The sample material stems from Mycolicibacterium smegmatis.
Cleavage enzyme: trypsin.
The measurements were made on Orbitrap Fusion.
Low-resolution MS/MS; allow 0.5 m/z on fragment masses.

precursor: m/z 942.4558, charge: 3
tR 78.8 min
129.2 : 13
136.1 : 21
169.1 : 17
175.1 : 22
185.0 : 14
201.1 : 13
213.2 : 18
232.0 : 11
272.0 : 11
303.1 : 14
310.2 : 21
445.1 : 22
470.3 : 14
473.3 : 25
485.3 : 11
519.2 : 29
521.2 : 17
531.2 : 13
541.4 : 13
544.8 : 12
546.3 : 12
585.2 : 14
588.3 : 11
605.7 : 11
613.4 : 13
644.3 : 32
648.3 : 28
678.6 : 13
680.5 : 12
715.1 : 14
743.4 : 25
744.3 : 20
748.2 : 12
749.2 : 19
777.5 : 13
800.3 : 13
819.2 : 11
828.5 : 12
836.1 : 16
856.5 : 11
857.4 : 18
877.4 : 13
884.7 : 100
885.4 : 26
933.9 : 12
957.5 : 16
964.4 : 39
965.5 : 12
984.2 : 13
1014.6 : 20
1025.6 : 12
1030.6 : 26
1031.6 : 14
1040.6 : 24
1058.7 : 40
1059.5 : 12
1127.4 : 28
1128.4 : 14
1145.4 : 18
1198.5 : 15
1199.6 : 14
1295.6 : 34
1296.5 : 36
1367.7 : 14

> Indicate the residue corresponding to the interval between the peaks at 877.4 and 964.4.
The spacing of 87.0 matches serine (S), whose residue mass is 87.0.

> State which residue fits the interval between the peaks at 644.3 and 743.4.
Peak-to-peak difference 99.1; matches valine (V), residue mass 99.1.

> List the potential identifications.
1) YRPNIVITTPPDYPAYSENDWTGR (almost certain, 99%)

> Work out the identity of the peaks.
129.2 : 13 ?
136.1 : 21 Y immonium
169.1 : 17 ?
175.1 : 22 y1
185.0 : 14 ?
201.1 : 13 ?
213.2 : 18 ?
232.0 : 11 y2
272.0 : 11 ?
303.1 : 14 b2-NH3
310.2 : 21 ?
445.1 : 22 ?
470.3 : 14 ?
473.3 : 25 ?
485.3 : 11 ?
519.2 : 29 y4
521.2 : 17 ?
531.2 : 13 b4
541.4 : 13 ?
544.8 : 12 ?
546.3 : 12 ?
585.2 : 14 ?
588.3 : 11 ?
605.7 : 11 ?
613.4 : 13 ?
644.3 : 32 b5
648.3 : 28 y11 2+
678.6 : 13 ?
680.5 : 12 ?
715.1 : 14 ?
743.4 : 25 b6
744.3 : 20 ?
748.2 : 12 y6
749.2 : 19 ?
777.5 : 13 ?
800.3 : 13 ?
819.2 : 11 ?
828.5 : 12 a7
836.1 : 16 y14 2+
856.5 : 11 b7
857.4 : 18 ?
877.4 : 13 y7
884.7 : 100 y15 2+
885.4 : 26 ?
933.9 : 12 ?
957.5 : 16 b8
964.4 : 39 y8
965.5 : 12 y8 iso1
984.2 : 13 ?
1014.6 : 20 ?
1025.6 : 12 ?
1030.6 : 26 a9 or b18-H2O 2+
1031.6 : 14 ?
1040.6 : 24 b9-H2O
1058.7 : 40 b9
1059.5 : 12 b9 iso1
1127.4 : 28 y9
1128.4 : 14 y9 iso1
1145.4 : 18 ?
1198.5 : 15 y10
1199.6 : 14 y10 iso1
1295.6 : 34 y11
1296.5 : 36 ?
1367.7 : 14 b12

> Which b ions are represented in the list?
b4, b5, b6, b7, b8, b9 and b12.

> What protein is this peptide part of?
Mosc domain protein (MSMEG_0146, A0QNS4), residues 173 to 196.

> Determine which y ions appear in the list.
y1, y2, y4, y6, y7, y8, y9, y10, y11, y14 and y15.